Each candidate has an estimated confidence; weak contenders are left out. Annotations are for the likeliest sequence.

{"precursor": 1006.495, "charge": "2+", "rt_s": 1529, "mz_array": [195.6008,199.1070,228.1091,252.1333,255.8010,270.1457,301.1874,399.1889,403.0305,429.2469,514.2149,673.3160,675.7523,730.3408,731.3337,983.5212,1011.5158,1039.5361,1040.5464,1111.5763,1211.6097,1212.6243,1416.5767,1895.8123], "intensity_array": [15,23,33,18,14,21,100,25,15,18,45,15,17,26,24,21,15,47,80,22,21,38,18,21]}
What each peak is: 301.1874 (y3 +PGK) | 429.2469 (y5 +GA) | 730.3408 (y7 +D(+57.02)E) | 1039.5361 (y10 +PLV) | 1211.6097 (y12 +TA) | 252.1333 (PTA-H2O internal) | 270.1457 (PTA internal) | 399.1889 (PTAE internal) | 514.2149 (PTAED internal)
Best hit: STPTAEDVTAPLVD(+57.02)EGAPGK
Chance of being right: 20%
Competing matches: STPTAEDVTAPLVDE(+57.02)GAPGK - 15%

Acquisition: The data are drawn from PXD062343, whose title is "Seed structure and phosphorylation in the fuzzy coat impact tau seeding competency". The sample material stems from Homo sapiens. Sample conditions: treatment: GSK3 beta kinase. The peptides come from proteins digested with trypsin. Mass spectrometer: Orbitrap Exploris 480. Fragmentation method: HCD.